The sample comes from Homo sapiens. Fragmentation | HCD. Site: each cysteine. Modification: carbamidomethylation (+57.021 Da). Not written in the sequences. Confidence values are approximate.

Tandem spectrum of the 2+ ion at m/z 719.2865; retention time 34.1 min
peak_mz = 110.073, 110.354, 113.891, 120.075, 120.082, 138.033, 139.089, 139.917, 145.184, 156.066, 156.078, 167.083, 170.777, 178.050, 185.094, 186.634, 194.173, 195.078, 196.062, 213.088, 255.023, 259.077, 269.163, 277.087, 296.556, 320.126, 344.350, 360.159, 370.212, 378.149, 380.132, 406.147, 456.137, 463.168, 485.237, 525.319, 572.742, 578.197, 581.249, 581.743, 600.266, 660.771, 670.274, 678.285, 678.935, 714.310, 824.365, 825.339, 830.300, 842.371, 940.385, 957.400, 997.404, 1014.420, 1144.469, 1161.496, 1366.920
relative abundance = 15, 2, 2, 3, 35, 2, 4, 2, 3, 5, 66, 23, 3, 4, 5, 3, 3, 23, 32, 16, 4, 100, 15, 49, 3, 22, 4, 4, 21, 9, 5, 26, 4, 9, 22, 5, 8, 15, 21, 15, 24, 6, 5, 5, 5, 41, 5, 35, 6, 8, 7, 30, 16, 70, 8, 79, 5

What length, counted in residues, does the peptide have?
Its length is 12 residues.

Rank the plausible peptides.
EM[+15.9949]FGDQNDDTLH (almost certain, 99%)

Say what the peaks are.
110.07: H immonium; 120.08: F immonium; 156.08: y1; 213.09: b2-CH4SO; 259.08: b2-H2O; 269.16: y2; 277.09: b2; 320.13: int(FGD); 360.16: b3-CH4SO; 370.21: y3; 406.15: b3-H2O; 463.17: b4-H2O; 485.24: y4; 578.20: b5-H2O; 581.25: y10 2+; 600.27: y5; 714.31: y6; 824.37: y7-H2O; 825.34: y7-NH3; 842.37: y7; 957.40: y8; 1014.42: y9; 1144.47: y10-NH3; 1161.50: y10

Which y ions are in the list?
y1, y2, y3, y4, y5, y6, y7, y8, y9 and y10.

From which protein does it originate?
Interleukin-13 receptor subunit alpha-1 (IL13RA1, P78552), residues 387 to 398.